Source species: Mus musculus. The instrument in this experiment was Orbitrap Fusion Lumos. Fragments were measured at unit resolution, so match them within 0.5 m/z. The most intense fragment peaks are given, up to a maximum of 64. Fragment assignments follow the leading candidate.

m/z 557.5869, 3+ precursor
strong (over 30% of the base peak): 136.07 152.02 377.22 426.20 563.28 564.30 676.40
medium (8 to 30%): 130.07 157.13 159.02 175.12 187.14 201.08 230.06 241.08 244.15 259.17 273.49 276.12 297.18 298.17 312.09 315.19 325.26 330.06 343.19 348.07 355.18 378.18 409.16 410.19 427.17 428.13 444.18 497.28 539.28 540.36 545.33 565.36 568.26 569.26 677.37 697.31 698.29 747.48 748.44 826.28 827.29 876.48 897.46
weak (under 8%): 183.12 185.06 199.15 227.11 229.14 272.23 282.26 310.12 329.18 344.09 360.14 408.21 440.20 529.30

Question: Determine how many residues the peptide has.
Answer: Peptide length = 15 residues.

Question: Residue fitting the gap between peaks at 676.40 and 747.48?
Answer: Here the gap is 71.08, a match for alanine (A) with its residue mass of 71.04.

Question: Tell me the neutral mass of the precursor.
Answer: Evaluating 3 × (m/z − 1.00728) gives 1669.739 Da.

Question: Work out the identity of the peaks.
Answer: 157.13 -> y1-H2O, 159.02 -> imm. W, 175.12 -> y1, 259.17 -> y2-NH3, 276.12 -> y2, 310.12 -> b3, 360.14 -> y3-NH3, 377.22 -> y3, 378.18 -> y3 13C, 440.20 -> b5-H3PO4, 497.28 -> b6-H3PO4, 545.33 -> y4-H2O, 563.28 -> y4, 564.30 -> y4 13C, 568.26 -> b7-H3PO4, 569.26 -> b7-H3PO4 13C, 676.40 -> y5, 677.37 -> y5 13C, 697.31 -> b8-H3PO4, 747.48 -> y6, 748.44 -> y6 13C, 876.48 -> y7

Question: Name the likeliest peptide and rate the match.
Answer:
  AAS(ph)LDGAEEALWTTR, probability 99%